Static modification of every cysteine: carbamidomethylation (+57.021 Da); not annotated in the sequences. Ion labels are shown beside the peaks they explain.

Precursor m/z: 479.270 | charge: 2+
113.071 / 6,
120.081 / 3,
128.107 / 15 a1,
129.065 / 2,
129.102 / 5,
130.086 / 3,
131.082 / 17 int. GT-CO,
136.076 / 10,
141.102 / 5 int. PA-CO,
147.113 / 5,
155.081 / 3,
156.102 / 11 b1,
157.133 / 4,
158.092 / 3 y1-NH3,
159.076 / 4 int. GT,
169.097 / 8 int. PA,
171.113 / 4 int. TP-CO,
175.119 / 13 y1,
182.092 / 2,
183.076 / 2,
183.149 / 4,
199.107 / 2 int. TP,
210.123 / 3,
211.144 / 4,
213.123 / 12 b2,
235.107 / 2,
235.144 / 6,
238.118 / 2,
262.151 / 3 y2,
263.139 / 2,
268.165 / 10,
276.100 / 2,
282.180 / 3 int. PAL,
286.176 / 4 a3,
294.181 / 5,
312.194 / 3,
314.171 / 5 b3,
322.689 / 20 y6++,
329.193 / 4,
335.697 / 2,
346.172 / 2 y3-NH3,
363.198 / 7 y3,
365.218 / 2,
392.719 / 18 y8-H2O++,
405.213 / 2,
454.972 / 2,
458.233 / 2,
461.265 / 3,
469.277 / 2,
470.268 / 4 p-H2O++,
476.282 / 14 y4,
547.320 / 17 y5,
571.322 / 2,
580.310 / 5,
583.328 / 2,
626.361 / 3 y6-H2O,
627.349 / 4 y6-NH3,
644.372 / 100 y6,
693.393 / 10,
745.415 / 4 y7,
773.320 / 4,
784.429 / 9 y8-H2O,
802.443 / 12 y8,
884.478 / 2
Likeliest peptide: (ac)-LGTPALTSR 99%
PTMs: acetylation on the N-terminus
Chemical formula: C41H72N12O14
Bonds covered: 8 of 8
Source protein: Serine hydroxymethyltransferase, cytosolic (SHMT1, P34896)
Position in protein: 403-411
Neutral mass: 956.525 Da
Order not fixed by the main ion series: none

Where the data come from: The biological material was derived from Homo sapiens. enzyme=trypsin. Fragmentation used: HCD.